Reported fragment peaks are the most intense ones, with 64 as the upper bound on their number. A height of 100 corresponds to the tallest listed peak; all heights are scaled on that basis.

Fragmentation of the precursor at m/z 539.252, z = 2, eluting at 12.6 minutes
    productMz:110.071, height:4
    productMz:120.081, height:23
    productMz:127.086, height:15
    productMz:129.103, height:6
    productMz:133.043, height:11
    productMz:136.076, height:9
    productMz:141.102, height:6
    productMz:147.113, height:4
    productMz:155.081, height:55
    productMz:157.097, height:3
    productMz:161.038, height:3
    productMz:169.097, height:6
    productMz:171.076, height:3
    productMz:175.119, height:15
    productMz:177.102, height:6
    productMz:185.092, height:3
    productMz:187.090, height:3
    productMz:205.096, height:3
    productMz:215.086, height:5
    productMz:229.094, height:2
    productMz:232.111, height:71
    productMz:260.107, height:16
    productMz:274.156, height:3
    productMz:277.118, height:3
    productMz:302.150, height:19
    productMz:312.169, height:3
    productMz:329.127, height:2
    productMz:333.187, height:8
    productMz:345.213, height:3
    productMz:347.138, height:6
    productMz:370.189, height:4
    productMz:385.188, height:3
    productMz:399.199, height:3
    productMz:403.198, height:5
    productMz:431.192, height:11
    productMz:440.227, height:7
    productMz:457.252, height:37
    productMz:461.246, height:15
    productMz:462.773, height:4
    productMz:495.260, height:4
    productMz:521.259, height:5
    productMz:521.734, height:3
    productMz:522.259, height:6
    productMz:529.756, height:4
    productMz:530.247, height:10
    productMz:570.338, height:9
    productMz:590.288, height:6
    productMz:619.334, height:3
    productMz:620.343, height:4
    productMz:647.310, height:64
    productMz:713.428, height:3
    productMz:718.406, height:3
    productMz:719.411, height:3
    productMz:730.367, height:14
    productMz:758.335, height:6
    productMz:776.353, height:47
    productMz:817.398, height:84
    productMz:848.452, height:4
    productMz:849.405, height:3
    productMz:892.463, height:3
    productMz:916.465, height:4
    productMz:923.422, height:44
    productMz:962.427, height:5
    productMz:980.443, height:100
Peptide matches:
1. PGFEGEQGTR, 99%
Modified residues: none | Formula: C45H68N14O17 | Theoretical neutral mass: 1076.4887 Da | Bond coverage: 8 of 9 | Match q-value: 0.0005 | Observed mass: 1076.489 Da | Residues whose order the peaks leave open: G8-T9
Labelled peaks: {"120.081": "immonium F", "127.086": "a2", "155.081": "b2", "175.119": "y1", "177.102": "internal-GF-CO", "205.096": "internal-GF", "274.156": "a3", "277.118": "internal-FE", "302.150": "b3", "333.187": "y3", "403.198": "a4", "431.192": "b4", "461.246": "y4", "530.247": "parent-H2O^2", "590.288": "y5", "647.310": "y6", "758.335": "y7-H2O", "776.353": "y7", "923.422": "y8", "962.427": "y9-H2O", "980.443": "y9"}

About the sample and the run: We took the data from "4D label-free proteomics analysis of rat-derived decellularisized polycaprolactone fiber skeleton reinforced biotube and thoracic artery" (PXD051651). The sample comes from Rattus norvegicus. Sample details: material: decellularized polycaprolactone fiber reinforced biotube. Proteolysis: trypsin. Setup: Orbitrap Fusion, HCD.